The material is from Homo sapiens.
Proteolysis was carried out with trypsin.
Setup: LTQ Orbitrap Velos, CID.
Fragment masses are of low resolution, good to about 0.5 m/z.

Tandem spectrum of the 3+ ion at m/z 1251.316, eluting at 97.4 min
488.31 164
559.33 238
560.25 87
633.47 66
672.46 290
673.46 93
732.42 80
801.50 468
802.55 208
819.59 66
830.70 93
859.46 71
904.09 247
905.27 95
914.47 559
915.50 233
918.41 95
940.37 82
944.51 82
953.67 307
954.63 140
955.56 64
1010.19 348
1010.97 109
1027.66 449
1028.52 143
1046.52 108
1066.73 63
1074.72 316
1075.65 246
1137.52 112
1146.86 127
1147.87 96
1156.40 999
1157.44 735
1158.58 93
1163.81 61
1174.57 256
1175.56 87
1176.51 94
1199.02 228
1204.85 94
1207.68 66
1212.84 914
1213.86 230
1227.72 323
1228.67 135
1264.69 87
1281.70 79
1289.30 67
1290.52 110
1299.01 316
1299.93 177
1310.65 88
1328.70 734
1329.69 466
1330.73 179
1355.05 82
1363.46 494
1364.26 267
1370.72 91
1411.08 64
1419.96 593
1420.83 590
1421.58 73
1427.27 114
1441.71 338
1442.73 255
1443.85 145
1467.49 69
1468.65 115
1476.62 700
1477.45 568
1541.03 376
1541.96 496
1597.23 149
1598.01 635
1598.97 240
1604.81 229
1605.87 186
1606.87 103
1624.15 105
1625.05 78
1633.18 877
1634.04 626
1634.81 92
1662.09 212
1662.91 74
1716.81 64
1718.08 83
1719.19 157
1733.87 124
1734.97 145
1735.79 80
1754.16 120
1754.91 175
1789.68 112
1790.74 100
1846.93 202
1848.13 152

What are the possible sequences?
KGNYAERVGAGAPVYMAAVLEYLTAEILELAGNAAR
Confidence: secure, 99%

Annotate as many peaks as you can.
y(5) (488.31), y(6) (559.33), y(7) (672.46), y(8) (801.50), y(9) (914.47), y(10) (1027.66), y(12) (1227.72), y(13) (1328.70), y(14) (1441.71), y(15) (1604.81), y(16) (1733.87), y(17) (1846.93), b(7) (819.59), b(8) (918.41), b(10) (1046.52), b(12) (1174.57), b(14) (1370.72), b(18)++ (904.09), b(19)++ (953.67), b(20)++ (1010.19), b(21)++ (1074.72), b(23)++ (1212.84), b(25)++ (1299.01), b(26)++ (1363.46), b(27)++ (1419.96), b(28)++ (1476.62), b(29)++ (1541.03), b(30)++ (1597.23), b(31)++ (1633.18), b(34)++ (1754.16), b(35)++ (1789.68), y(13)-H2O (1310.65), y(16)-NH3 (1716.81), b(19)-H2O++ (944.51), b(22)++ or y(11) (1156.40), y(6) isotope (560.25), y(7) isotope (673.46), y(8) isotope (802.55), y(9) isotope (915.50), b(12) isotope (1175.56), y(12) isotope (1228.67), y(13) isotope (1329.69), y(14) isotope (1442.73), y(15) isotope (1605.87), y(16) isotope (1734.97), y(17) isotope (1848.13)

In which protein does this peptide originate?
Histone H2A type 2-A (H2AC18, Q6FI13), residues 37 to 72 (other genes whose proteins hold it: 1).